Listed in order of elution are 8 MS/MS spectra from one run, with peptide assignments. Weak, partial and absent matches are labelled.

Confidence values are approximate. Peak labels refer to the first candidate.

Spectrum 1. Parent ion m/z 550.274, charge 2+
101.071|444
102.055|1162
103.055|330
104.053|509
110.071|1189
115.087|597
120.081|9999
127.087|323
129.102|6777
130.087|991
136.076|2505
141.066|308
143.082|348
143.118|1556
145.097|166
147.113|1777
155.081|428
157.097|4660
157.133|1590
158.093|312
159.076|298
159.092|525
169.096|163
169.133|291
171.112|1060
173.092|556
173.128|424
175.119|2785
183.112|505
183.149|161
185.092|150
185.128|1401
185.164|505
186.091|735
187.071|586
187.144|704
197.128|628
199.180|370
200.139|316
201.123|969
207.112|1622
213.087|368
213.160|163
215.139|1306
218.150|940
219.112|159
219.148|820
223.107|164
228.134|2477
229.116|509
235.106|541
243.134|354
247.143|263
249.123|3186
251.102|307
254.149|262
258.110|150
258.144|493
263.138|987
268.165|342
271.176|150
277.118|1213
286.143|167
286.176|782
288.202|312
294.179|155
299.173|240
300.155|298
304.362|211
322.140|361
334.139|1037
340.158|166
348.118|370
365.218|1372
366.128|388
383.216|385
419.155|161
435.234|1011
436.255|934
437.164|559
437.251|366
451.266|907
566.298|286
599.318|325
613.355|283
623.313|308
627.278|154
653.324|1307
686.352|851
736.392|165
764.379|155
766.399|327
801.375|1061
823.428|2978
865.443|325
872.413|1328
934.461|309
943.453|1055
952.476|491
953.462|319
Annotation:
120.08 F immonium
129.10 a_1+
157.10 b_1+
136.08 Y immonium
228.13 b_2+
147.11 y_1+
207.11 int YA-CO
365.22 y_3+
872.41 y_8+
801.38 y_7+
943.45 y_9+
130.09 y_1-NH3+
201.12 y_2-NH3+
218.15 y_2+
436.26 y_4+
686.35 y_6+
115.09 int AA-CO
187.07 int AD
437.16 int ADSY
235.11 int YA
366.13 int DSY
348.12 int DSY-H2O
322.14 int SYA
143.08 int AA
599.32 y_5+
200.14 a_2+
251.10 int SY
159.08 int AD-CO
299.17 b_3+
223.11 int SY-CO
219.11 int AF
258.11 int AAD
271.18 a_3+
Peptide: [+43.0058]-LAADSYAFAK (0.90)
Molecular formula: C50H74N12O16
From protein: Peridinin-chlorophyll a-binding protein (PCP, A0A2U8YM09)
Order not shown by the fragments: none

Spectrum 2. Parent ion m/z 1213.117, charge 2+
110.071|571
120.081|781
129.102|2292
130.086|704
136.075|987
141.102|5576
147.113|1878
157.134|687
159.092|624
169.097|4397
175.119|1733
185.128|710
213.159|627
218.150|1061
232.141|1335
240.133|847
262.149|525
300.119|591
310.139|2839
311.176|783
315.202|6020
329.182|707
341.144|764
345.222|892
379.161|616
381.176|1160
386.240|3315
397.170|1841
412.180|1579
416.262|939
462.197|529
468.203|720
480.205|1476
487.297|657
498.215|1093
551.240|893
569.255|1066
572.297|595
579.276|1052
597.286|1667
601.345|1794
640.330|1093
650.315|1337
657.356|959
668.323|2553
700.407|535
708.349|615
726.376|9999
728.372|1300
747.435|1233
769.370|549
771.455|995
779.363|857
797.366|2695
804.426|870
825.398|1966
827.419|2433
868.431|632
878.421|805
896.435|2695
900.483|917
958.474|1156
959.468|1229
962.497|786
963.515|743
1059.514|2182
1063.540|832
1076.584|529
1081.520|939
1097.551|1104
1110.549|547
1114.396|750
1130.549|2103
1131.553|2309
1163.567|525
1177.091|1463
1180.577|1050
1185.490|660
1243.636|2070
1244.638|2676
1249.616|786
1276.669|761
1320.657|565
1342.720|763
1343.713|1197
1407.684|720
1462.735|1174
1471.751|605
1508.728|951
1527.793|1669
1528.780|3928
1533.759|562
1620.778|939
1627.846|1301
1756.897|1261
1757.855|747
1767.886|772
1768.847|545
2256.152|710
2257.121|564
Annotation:
386.24 b_3+
1131.55 b_11-NH3+
1130.55 b_11-H2O+
175.12 y_1+
747.44 y_7+
1462.74 y_14+
640.33 b_6-NH3+
657.36 b_6+
1620.78 y_16+
804.43 b_7+
962.50 b_9+
120.08 F immonium
1767.89 y_17+
1276.67 y_12+
963.52 y_9+
1533.76 y_15+
1076.58 y_10+
262.15 y_2+
Peptide: KKEAAEFSAGEAELTDTLSALSR as its M+1 isotope (0.99)
Molecular formula: C103H170N28O39
Order not shown by the fragments: K1-E3, A4-E6, G10-E11, A12-E13, T15-D16, T17-L21

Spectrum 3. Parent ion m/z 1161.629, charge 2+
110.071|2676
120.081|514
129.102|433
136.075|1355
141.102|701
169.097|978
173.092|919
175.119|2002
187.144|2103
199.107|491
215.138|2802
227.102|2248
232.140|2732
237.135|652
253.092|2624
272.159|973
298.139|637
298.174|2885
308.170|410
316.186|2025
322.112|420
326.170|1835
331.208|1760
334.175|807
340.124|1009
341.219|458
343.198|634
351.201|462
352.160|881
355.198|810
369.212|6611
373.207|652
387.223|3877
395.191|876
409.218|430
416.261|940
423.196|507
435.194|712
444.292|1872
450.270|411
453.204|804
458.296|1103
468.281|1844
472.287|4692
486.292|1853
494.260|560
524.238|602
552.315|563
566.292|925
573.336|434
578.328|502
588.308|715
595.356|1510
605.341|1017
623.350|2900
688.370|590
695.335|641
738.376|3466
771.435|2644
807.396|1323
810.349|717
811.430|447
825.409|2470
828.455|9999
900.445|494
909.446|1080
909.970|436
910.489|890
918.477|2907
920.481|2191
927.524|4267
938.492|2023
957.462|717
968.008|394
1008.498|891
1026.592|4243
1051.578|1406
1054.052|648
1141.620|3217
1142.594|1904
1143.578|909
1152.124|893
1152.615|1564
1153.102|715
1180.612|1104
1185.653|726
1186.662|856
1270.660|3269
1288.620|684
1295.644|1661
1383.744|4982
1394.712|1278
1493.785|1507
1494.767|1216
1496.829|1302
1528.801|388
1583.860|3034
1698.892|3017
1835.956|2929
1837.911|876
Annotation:
828.46 y_8+
369.21 b_4-H2O+
1383.74 y_13+
927.52 y_9+
1026.59 y_10+
387.22 b_4+
738.38 b_7+
1270.66 y_12+
1141.62 y_11+
1583.86 y_15+
1698.89 y_16+
1835.96 y_17+
918.48 y_17++
623.35 b_6+
298.17 b_3-H2O+
215.14 b_2+
232.14 y_2+
110.07 H immonium
771.44 y_7+
253.09 int HD
825.41 b_8+
920.48 b_9-H2O+
187.14 a_2+
316.19 b_3+
938.49 b_9+
175.12 y_1+
444.29 y_4+
486.29 b_5+
468.28 b_5-H2O+
331.21 y_3+
1295.64 b_12+
1152.62 p-NH3++
595.36 a_6+
1493.79 b_14+
1051.58 b_10+
807.40 b_8-H2O+
1496.83 y_14+
1394.71 b_13+
1180.61 b_11+
458.30 a_5+
605.34 b_6-H2O+
340.12 int HDS
272.16 int TAV
173.09 int TA
910.49 y_9-NH3+
352.16 int VHD
355.20 int VGPT
237.14 int VH
1054.05 y_20++
423.20 int AVHD
199.11 int PT
811.43 y_8-NH3+
909.97 y_17-NH3++
573.34 y_5+
409.22 int TAVH
322.11 int HDS-H2O
308.17 int AVH
968.01 y_18++
Peptide: TLTAVHDSILEDVVGPTEIVGR as its M+1 isotope (0.99)
Molecular formula: C101H169N27O35
From protein: RRM domain-containing protein (PCOR1329_LOCUS54417, A0ABN9V4B6)
Order not shown by the fragments: T1-L2, P16-T17

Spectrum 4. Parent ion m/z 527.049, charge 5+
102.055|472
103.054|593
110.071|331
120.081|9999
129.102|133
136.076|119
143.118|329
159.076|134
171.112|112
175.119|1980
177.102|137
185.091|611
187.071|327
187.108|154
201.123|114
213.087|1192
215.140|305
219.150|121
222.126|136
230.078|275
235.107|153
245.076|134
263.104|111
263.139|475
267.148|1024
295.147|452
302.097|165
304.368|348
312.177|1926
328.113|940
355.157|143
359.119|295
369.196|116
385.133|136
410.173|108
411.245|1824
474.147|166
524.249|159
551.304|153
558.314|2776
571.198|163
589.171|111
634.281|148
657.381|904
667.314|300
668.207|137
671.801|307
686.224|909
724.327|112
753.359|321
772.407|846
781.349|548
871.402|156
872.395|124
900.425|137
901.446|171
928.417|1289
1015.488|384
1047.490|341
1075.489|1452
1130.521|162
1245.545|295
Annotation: -
Peptide: none found

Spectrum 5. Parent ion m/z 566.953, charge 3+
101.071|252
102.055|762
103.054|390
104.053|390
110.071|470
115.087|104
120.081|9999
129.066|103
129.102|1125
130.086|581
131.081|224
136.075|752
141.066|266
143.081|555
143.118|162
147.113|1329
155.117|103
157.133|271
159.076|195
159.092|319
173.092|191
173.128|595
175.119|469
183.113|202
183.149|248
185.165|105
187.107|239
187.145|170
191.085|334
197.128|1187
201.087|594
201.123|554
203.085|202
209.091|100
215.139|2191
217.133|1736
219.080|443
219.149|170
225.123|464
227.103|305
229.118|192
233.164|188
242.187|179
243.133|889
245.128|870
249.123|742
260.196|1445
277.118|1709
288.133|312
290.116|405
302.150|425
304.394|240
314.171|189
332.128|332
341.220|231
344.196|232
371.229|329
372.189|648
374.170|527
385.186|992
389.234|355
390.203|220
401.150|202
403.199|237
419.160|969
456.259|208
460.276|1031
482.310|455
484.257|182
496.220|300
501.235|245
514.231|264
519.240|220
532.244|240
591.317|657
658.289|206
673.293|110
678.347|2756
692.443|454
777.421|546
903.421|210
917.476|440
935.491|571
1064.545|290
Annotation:
120.08 F immonium
678.35 y_6+
215.14 a_2+
217.13 int PF-CO
277.12 int FE
260.20 y_2+
147.11 y_1+
129.10 y_1-H2O+
460.28 y_4+
419.16 int SMAE
243.13 b_2+
245.13 int PF
102.06 a_1+
249.12 int FE-CO
591.32 y_5+
372.19 b_3-H2O+
173.13 int TV-CO
201.09 int AE
130.09 y_1-NH3+
935.49 y_9+
201.12 int TV
777.42 y_7+
374.17 int FEP
225.12 b_2-H2O+
219.08 int SM
917.48 y_9-H2O+
302.15 int PFG
290.12 int SMA
104.05 M immonium
389.23 y_3+
191.09 int SM-CO
332.13 int MAE
371.23 y_3-H2O+
227.10 int EP
1064.55 y_10-H2O+
141.07 int GT-H2O
501.24 b_4-H2O+
187.11 int VS
403.20 int PFGT
131.08 int GT-CO
390.20 b_3+
519.24 b_4+
903.42 b_8-H2O+
203.09 int MA
183.11 int TV-H2O
159.08 int GT
173.09 int AE-CO
314.17 int AEI
242.19 y_2-H2O+
209.09 int EP-H2O
Peptide: ELFEPFGTVSMAEIK as its M+1 isotope (0.99)
Molecular formula: C78H120N16O24S
From protein: RRM domain-containing protein (PCOR1329_LOCUS2930, A0ABN9PKU2)
Order not shown by the fragments: E1-L2, P5-F6, G7-T8

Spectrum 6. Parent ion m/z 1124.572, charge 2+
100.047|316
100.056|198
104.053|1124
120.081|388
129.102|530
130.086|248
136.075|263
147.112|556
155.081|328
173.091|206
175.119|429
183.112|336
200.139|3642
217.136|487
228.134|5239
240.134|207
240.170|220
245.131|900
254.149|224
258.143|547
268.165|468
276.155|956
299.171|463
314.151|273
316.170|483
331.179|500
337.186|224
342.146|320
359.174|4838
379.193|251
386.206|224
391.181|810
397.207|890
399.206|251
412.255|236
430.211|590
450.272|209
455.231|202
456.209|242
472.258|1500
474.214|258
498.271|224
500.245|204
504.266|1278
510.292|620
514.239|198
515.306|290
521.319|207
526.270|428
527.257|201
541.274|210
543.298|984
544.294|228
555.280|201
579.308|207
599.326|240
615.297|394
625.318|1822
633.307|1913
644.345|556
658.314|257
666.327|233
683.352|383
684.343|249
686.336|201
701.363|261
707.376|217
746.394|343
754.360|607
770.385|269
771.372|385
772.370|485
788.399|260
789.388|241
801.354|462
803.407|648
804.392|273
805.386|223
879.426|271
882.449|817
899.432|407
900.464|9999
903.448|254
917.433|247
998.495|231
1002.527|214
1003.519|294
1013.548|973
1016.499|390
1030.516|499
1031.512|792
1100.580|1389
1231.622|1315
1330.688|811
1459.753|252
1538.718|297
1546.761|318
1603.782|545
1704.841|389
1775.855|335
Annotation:
900.46 y_8+
228.13 b_2+
359.17 b_3+
200.14 a_2+
633.31 y_5+
625.32 int PGIELD
472.26 b_4+
1100.58 y_10+
1231.62 y_11+
504.27 y_4+
104.05 M immonium
543.30 b_5+
1013.55 y_9+
276.16 y_2+
245.13 int IM
397.21 int PGIE
882.45 y_8-H2O+
1330.69 y_12+
391.18 y_3+
803.41 y_7+
510.29 int PGIEL
644.35 b_6+
147.11 y_1+
258.14 y_2-H2O+
1603.78 y_15+
129.10 y_1-H2O+
331.18 a_3+
217.14 int IM-CO
772.37 b_8-NH3+ isotope
316.17 int MLA
268.17 int LPG
526.27 b_5-NH3+
899.43 b_9-H2O+
615.30 y_5-H2O+
1016.50 b_10+
1704.84 y_16+
771.37 b_8-NH3+
683.35 b_7-H2O+
746.39 y_6+
1775.86 y_17+
155.08 int PG
342.15 b_3-NH3+
1546.76 y_14+
879.43 y_17-H2O++
770.39 b_8-H2O+
701.36 b_7+
788.40 b_8+
684.34 b_7-NH3+
130.09 y_1-NH3+
917.43 b_9+
998.50 b_10-H2O+
173.09 int AT
455.23 b_4-NH3+
Peptide: NIMLATGSEVMSLPGIELDEK as its M+1 isotope (0.99)
Molecular formula: C96H163N23O34S2
Order not shown by the fragments: N1-I2

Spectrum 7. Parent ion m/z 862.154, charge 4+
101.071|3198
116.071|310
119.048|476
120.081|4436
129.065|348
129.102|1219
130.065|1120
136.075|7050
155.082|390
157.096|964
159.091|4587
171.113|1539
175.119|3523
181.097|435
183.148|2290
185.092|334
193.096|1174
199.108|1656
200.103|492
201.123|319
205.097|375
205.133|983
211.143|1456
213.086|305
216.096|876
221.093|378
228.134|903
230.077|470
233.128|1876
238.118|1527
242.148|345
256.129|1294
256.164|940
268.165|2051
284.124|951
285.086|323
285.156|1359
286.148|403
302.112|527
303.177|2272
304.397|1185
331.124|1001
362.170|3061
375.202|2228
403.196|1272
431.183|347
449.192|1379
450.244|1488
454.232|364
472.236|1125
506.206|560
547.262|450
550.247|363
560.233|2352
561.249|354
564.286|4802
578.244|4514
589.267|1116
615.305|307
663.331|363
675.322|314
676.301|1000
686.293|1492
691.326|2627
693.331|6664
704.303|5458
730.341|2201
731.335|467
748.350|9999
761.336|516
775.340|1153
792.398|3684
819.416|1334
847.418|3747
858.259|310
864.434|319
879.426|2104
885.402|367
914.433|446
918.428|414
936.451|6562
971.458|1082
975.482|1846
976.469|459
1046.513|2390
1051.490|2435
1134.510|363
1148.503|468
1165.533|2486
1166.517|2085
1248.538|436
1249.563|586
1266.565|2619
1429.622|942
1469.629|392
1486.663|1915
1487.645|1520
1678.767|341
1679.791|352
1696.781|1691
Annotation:
748.35 b_7+
136.08 Y immonium
693.33 y_5+
936.45 y_8+
704.30 int PTGFWD
564.29 y_4+
159.09 W immonium
578.24 b_5+
120.08 F immonium
847.42 b_8+
792.40 y_6+
175.12 y_1+
101.07 Q immonium
362.17 b_3+
691.33 b_6+
1266.57 y_11+
1165.53 y_10+
1051.49 y_9+
1046.51 b_10+
560.23 b_5-H2O+
183.15 int PL-CO
303.18 y_2+
730.34 b_7-H2O+
879.43 y_7+
268.17 int PLG
1486.66 y_13+
975.48 b_9+
1696.78 y_15+
199.11 int PT
171.11 int LG
238.12 int PTG-H2O
450.24 y_3+
211.14 int PL
285.16 int GVQ
256.13 int PTG
403.20 int PTGF
129.10 int GV-CO
193.10 int GY-CO
331.12 int TND
676.30 y_5-NH3+
157.10 int GV
1429.62 y_12+
228.13 int VQ
216.10 int TN
506.21 int GFWD
302.11 int WD
200.10 int QA
230.08 int ND
1148.50 y_10-NH3+
547.26 y_4-NH3+
1248.54 y_11-H2O+
181.10 int PT-H2O
918.43 y_8-H2O+
286.15 y_2-NH3+
1469.63 y_13-NH3+
221.09 int GY
205.10 int GF
550.25 a_5+
663.33 a_6+
1678.77 y_15-H2O+
185.09 int DP-CO
675.32 y_5-H2O+
213.09 int DP
Peptide: AFE[+14.0157]SELGVQAPTGFWDPLGYTNDGSVENFQR (0.45)

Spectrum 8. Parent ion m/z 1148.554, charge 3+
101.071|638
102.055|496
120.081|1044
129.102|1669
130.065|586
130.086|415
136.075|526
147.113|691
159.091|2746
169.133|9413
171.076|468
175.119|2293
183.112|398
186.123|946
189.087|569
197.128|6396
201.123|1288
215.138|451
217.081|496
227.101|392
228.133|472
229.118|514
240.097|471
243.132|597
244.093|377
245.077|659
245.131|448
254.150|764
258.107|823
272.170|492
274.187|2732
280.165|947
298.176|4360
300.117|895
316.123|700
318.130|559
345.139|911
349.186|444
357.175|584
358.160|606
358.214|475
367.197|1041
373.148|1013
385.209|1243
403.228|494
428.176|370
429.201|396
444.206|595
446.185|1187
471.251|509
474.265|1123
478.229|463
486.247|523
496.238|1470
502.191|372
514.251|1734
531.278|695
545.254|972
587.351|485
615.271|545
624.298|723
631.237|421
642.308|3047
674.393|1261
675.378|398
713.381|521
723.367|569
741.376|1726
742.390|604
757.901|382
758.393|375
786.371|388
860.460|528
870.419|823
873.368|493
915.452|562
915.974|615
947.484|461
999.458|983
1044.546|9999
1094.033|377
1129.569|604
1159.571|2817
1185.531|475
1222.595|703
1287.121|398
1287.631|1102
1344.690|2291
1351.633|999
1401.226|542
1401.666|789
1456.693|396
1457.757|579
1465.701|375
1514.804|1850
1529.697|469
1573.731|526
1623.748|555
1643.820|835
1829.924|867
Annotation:
1044.55 y_9+
169.13 a_2+
197.13 b_2+
298.18 b_3+
642.31 b_6+
1159.57 y_10+
159.09 W immonium
274.19 y_2+
175.12 y_1+
1344.69 y_12+
1514.80 y_14+
514.25 b_5+
741.38 b_7+
496.24 b_5-H2O+
201.12 int VT
674.39 y_6+
385.21 b_4+
446.19 int TSEQ
474.27 y_4+
1287.63 y_22++ isotope
367.20 b_4-H2O+
373.15 int WAD
1351.63 y_23++
999.46 b_9+
280.17 b_3-H2O+
186.12 int GK
345.14 int SEQ
300.12 int DPS
1829.92 y_16+
1643.82 y_15+
258.11 int EQ
870.42 b_8+
624.30 b_6-H2O+
1222.60 y_21++
245.08 int DE
101.07 Q immonium
358.16 int VEE
1129.57 y_20++
243.13 int EI
444.21 int SEQV
357.18 int EQV
1457.76 y_13+
189.09 int TS
723.37 b_7-H2O+
915.45 y_16++
318.13 int TSE
1623.75 y_28++
860.46 y_7+
713.38 a_7+
229.12 int VE
102.06 E immonium
217.08 int SE
403.23 y_3+
587.35 y_5+
1185.53 b_10+
228.13 int QV
240.10 int EQ-H2O
1529.70 y_26++
171.08 int TS-H2O
947.48 y_8+
215.14 int EI-CO
183.11 int VT-H2O
1287.12 y_22++
1456.69 y_25-NH3++
757.90 y_14++
1094.03 y_19++
502.19 int EWAD
Peptide: PVTSEQVEEWADEIWEGLGKDPSWSIAEVR as its M+1 isotope (0.99)
Molecular formula: C154H228N38O52
From protein: Uncharacterized protein (PCOR1329_LOCUS77839, A0ABN9XLS7)
Order not shown by the fragments: P1-V2, D12-I14, G19-K20

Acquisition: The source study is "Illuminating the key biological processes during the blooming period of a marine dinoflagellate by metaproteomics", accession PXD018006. The biological source of the sample is Prorocentrum donghaiense. Experimental condition: material: cells (field phytoplankton); setting: coastal sea, dinoflagellate bloom area; extract: tryptic peptides, high-pH reversed-phase fraction. The peptides come from proteins digested with trypsin. Acquisition details: instrument Q Exactive HF, fragmentation HCD.